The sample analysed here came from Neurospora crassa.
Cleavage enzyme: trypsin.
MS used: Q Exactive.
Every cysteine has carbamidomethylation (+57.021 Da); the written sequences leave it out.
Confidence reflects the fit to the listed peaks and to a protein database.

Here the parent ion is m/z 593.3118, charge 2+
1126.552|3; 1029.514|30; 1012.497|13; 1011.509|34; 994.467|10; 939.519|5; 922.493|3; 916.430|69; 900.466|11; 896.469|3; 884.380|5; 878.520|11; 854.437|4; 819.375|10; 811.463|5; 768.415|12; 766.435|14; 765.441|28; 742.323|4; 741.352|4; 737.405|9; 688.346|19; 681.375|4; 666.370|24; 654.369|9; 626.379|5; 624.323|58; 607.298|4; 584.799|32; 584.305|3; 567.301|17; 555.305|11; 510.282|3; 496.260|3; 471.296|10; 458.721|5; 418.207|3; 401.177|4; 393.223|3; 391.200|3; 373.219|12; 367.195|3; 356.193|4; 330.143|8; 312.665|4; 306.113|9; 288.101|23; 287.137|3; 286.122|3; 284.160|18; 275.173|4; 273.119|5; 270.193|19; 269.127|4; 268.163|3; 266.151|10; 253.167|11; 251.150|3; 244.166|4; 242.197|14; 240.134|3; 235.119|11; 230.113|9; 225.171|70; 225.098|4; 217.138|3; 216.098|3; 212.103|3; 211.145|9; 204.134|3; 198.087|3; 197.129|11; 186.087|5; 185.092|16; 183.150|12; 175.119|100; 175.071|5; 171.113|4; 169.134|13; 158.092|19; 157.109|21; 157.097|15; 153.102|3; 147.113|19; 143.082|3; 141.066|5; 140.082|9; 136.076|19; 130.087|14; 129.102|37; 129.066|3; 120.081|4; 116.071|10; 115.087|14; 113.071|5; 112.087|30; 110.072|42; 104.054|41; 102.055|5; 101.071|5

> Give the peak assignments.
{"y1 +R": 175.12, "y4 +AGD": 418.21, "y7 +GVN": 688.35, "y8 +M": 819.38, "y9 +P": 916.43, "y9^2+": 458.72, "y10 +L": 1029.51, "b2 +RL": 270.19, "b5 +PMG": 555.31, "b6 +V": 654.37, "b7 +N": 768.42, "b9 +AG": 896.47, "b10 +D": 1011.51, "y1-18": 157.11, "y1-17": 158.09, "y2-17": 273.12, "y3-17": 330.14, "y4-17": 401.18, "y10-17": 1012.50, "b2-17": 253.17, "b10-17": 994.47, "a2": 242.20, "a6": 626.38, "precursor-18^2+": 584.31, "precursor-17^2+": 584.80, "internal-PMG": 286.12, "imm(M)": 104.05, "imm(R-17)": 112.09}

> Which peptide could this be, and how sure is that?
1) RLPMGVNAGDR: 0.99

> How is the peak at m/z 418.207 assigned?
The signal at m/z 418.207 corresponds to y4, namely the last 4 residues (AGDR), charge 1+.